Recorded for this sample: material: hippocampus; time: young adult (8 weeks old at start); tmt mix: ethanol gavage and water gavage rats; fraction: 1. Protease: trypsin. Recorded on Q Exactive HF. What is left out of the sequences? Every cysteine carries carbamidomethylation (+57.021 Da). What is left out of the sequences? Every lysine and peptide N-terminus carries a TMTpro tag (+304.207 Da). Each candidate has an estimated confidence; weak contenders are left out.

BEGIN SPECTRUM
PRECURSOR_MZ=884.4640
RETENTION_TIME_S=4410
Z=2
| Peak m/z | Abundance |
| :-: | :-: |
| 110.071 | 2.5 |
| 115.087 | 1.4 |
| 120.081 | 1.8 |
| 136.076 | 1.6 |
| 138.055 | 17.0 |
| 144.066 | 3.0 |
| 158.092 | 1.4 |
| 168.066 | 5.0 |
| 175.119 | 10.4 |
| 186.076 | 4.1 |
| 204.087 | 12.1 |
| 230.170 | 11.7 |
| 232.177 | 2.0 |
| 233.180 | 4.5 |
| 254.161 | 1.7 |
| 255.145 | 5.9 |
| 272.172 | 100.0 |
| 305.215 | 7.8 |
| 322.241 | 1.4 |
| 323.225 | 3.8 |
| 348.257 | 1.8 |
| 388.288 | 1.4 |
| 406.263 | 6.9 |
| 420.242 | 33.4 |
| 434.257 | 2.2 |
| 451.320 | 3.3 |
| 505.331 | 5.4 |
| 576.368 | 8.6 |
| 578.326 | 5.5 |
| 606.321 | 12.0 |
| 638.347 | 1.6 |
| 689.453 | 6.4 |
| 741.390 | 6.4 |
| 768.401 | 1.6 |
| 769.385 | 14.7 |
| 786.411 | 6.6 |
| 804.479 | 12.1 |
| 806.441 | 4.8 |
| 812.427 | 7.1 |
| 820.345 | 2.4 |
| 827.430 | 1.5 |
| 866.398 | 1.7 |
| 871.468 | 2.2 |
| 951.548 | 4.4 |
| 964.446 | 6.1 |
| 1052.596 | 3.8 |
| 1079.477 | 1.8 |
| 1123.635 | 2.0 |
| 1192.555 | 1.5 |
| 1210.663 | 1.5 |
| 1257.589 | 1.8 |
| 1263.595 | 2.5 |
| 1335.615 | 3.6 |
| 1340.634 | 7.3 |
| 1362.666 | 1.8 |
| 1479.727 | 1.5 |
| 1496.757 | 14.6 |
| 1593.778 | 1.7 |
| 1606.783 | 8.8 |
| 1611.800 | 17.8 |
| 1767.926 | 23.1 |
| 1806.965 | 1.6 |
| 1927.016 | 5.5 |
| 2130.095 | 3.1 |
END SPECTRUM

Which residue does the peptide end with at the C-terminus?
That is arginine (R).

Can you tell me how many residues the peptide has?
Number of residues: 14.

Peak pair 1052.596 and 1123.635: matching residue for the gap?
The gap amounts to 71.039; the matching residue is alanine (A) at residue mass 71.037.

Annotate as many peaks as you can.
272.172	y2
1767.926	p
1496.757	b12
804.479	b5
175.119	y1
576.368	b3
305.215	intact tag
406.263	b1
689.453	b4
964.446	y9
255.145	y2-NH3
505.331	b2
951.548	b6
1052.596	b7
1263.595	y12
1123.635	b8
1079.477	y10
120.081	imm. F
1362.666	y13
254.161	y2-H2O
1210.663	b9
1192.555	y11
1479.727	b12-NH3
158.092	y1-NH3

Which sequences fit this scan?
TVAIDFTASNGDPR
Reliability: confident